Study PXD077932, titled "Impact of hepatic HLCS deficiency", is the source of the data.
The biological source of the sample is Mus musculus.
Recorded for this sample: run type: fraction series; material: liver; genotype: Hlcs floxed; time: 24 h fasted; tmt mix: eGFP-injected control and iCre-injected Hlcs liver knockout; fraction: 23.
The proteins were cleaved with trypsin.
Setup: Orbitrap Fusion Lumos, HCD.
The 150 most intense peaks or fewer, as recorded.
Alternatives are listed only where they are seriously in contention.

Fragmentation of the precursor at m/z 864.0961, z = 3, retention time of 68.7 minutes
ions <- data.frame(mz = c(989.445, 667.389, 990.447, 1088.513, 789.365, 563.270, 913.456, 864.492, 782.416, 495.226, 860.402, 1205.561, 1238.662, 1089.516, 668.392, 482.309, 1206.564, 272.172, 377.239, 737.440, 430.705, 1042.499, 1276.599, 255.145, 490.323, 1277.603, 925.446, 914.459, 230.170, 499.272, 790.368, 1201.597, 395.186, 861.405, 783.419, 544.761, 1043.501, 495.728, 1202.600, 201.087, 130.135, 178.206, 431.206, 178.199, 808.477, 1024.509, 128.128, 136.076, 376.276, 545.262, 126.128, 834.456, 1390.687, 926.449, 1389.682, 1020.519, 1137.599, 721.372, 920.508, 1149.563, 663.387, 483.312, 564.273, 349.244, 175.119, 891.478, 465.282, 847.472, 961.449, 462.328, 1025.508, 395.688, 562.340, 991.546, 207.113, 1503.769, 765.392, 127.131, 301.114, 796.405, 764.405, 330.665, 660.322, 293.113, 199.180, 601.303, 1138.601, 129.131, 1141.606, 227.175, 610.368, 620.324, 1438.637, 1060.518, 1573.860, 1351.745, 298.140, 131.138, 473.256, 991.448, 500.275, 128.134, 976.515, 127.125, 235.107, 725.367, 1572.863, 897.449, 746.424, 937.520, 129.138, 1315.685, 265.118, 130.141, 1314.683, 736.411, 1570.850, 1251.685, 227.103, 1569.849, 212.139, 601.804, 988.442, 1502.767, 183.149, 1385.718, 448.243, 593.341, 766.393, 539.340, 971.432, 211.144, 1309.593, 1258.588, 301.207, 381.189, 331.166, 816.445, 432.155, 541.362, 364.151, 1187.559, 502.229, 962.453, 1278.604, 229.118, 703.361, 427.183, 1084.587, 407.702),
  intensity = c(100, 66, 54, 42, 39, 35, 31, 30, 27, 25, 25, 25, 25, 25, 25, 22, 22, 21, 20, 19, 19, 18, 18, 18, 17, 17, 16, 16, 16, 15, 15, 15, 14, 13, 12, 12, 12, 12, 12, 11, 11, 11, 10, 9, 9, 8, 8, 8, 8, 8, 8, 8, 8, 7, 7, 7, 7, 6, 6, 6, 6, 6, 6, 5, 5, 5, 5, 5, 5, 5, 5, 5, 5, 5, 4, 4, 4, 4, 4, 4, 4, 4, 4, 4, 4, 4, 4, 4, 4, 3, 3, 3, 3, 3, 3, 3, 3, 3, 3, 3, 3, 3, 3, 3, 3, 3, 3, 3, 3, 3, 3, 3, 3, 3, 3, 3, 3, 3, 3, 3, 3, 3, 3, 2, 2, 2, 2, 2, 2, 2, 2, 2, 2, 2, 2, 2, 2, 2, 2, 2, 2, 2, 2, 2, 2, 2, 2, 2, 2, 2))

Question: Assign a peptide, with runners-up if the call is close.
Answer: (tmt)-AM(ox)DPEAEVLLAYEMN(deam)GQPLPR
How sure: 0.99
Other contenders: -

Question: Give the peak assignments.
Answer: reporter ion = 126.128, reporter ion = 127.125, reporter ion = 127.131, reporter ion = 128.128, reporter ion = 128.134, reporter ion = 129.131, reporter ion = 129.138, reporter ion = 130.135, reporter ion = 130.141, reporter ion = 131.138, immonium Y = 136.076, y1 = 175.119, internal-PL-CO = 183.149, internal-LL-CO = 199.180, internal-EA = 201.087, internal-AY-CO = 207.113, internal-PL = 211.144, internal-PE = 227.103, internal-LL = 227.175, internal-EV = 229.118, cleaved tag = 230.170, internal-AY = 235.107, y2-NH3 = 255.145, internal-YE-CO = 265.118, y2 = 272.172, internal-YE = 293.113, internal-PEA = 298.140, internal-N(deam)GQ = 301.114, b1 = 301.207, internal-AYE = 364.151, internal-PEAE = 427.183, internal-MN(deam)GQ = 432.155, b2 = 448.243, y4-NH3 = 465.282, y4 = 482.309, y4 isotope = 483.312, b3-CH4SO = 499.272, b3-CH4SO isotope = 500.275, b3 = 563.270, b3 isotope = 564.273, y5-NH3 = 593.341, y5 = 610.368, b4 = 660.322, y6 = 667.389, y6 isotope = 668.392, b5-CH4SO = 725.367, y7-NH3 = 765.392, y7-NH3 isotope = 766.393, y7 = 782.416, y7 isotope = 783.419, b5 = 789.365, b5 isotope = 790.368, b6-CH4SO = 796.405, b6 = 860.402, b6 isotope = 861.405, y8 = 913.456, y8 isotope = 914.459, b7-CH4SO = 925.446, b7-CH4SO isotope = 926.449, a7 = 961.449, a7 isotope = 962.453, b7-H2O = 971.432, b7 = 989.445, b7 isotope = 990.447, b7 2nd isotope = 991.448, b8-CH4SO = 1024.509, b8-CH4SO isotope = 1025.508, y9 = 1042.499, y9 isotope = 1043.501, a8 = 1060.518, b8 = 1088.513, b8 isotope = 1089.516, b9-CH4SO = 1137.599, b9-CH4SO isotope = 1138.601, y10-H2O = 1187.559, b9 = 1201.597, b9 isotope = 1202.600, y10 = 1205.561, y10 isotope = 1206.564, y11-H2O = 1258.588, y11 = 1276.599, y11 isotope = 1277.603, y11 2nd isotope = 1278.604, b10 = 1314.683, b10 isotope = 1315.685, b11 = 1385.718, y12 = 1389.682, y12 isotope = 1390.687, y13 = 1502.767, y13 isotope = 1503.769

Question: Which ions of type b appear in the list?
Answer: b1, b2, b3, b4, b5, b6, b7, b8, b9, b10 and b11.

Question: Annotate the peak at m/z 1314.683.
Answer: That peak, m/z 1314.683, is b10: the first 10 residues (AMDPEAEVLL), charge 1+.